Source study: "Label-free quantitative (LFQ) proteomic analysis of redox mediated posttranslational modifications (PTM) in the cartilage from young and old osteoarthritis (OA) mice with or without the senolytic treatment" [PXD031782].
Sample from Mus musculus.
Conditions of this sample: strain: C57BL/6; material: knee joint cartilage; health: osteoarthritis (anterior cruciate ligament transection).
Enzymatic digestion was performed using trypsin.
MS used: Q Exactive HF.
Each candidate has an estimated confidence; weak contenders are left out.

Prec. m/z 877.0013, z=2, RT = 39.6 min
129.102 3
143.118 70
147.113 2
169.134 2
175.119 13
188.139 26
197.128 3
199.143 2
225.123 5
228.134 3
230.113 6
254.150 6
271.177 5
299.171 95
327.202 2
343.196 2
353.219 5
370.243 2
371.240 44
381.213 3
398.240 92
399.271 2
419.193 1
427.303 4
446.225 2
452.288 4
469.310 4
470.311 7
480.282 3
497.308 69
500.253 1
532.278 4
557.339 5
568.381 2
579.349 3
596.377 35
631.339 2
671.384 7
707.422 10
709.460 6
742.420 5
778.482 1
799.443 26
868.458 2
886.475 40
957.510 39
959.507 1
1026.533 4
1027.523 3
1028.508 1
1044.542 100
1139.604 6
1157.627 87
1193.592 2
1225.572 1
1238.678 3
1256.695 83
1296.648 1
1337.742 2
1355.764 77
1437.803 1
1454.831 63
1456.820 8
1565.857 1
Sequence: (cam)-IQVVVLSASGANSVPVR
Estimated confidence: 65%
Labelled peaks: 175.119 y1+, 371.240 y3+, 470.311 y4+, 557.339 y5+, 671.384 y6+, 742.420 y7+, 799.443 y8+, 886.475 y9+, 957.510 y10+, 1044.542 y11+, 1157.627 y12+, 1256.695 y13+, 1355.764 y14+, 1454.831 y15+, 299.171 b2+, 398.240 b3+, 497.308 b4+, 596.377 b5+, 709.460 b6+, 868.458 y9-H2O+, 1026.533 y11-H2O+, 1027.523 y11-NH3+, 1238.678 y13-H2O+, 1337.742 y14-H2O+, 1437.803 y15-NH3+, 1565.857 y16-NH3+, 381.213 b3-NH3+, 480.282 b4-NH3+, 579.349 b5-NH3+, 778.482 b7-H2O+, 143.118 a1+, 271.177 a2+, 370.243 a3+, 469.310 a4+, 568.381 a5+, 169.134 internal VP-CO, 197.128 internal VP, 199.143 internal VV, 228.134 internal QV, 327.202 internal QVV